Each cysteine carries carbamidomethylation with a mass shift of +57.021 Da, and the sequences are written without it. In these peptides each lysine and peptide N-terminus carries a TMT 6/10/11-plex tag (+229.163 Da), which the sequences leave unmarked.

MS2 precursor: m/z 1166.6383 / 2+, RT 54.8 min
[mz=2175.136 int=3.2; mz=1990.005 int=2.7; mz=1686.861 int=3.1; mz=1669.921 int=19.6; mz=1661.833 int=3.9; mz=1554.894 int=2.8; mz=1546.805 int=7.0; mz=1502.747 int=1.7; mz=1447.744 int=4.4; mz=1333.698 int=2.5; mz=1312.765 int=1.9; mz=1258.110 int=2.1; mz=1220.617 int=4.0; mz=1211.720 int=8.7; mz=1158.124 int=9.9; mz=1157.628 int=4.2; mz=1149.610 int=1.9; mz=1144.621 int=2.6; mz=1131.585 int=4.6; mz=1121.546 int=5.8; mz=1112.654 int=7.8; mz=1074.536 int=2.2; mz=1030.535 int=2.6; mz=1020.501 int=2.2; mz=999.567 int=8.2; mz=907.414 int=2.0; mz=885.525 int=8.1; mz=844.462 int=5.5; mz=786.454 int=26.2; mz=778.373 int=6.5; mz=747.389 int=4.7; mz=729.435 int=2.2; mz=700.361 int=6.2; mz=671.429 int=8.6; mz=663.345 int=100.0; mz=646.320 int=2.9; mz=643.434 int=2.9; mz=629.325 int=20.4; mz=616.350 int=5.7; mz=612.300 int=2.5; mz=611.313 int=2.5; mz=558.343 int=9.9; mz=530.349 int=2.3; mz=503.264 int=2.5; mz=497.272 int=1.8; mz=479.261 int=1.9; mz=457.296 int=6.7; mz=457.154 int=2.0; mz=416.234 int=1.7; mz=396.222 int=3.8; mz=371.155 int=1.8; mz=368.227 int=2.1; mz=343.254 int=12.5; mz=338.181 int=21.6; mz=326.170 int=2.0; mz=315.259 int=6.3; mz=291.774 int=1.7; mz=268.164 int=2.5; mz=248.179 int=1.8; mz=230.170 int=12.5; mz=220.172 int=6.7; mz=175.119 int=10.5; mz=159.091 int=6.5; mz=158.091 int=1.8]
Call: LNTIDVNIVTLEDPVEYR
Assignment confidence: almost certain, 99%
Also possible: none
PTMs: only the fixed ones; Formula: C101[13C]4H171N24[15N]O34; Calculated mass: 2331.2525 Da; Source protein: General secretion pathway protein GspE (DQK91_08705, A0A6P1ZHJ6); Protein positions: 364-381; Species: Oceanidesulfovibrio marinus; Residues whose order the peaks leave open: P14-E16
Identified fragments: y1-NH3 (158.091); y1 (175.119); cleaved tag (230.170); a1 (315.259); int(PVE) (326.170); y2 (338.181); b1 (343.254); b2 (457.296); a3 (530.349); b3 (558.343); a4 (643.434); y5-NH3 (646.320); y5 (663.345); b4 (671.429); y6 (778.373); b5 (786.454); b6 (885.525); y7 (907.414); b7 (999.567); y8 (1020.501); b8 (1112.654); y9 (1121.546); p-H2O++ (1157.628); p-NH3++ (1158.124); b9 (1211.720); y10 (1220.617); b10 (1312.765); y11 (1333.698); y12 (1447.744); y13 (1546.805); b12 (1554.894); y14 (1661.833); b13 (1669.921); y17 (1990.005)

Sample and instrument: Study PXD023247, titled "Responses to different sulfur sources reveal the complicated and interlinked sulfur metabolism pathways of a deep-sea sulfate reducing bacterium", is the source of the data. The biological source of the sample is Oceanidesulfovibrio marinus. Sample details: run type: fraction series; strain: CS1; material: cells. The digestion used trypsin. Instrument and fragmentation method: Q Exactive Plus, HCD.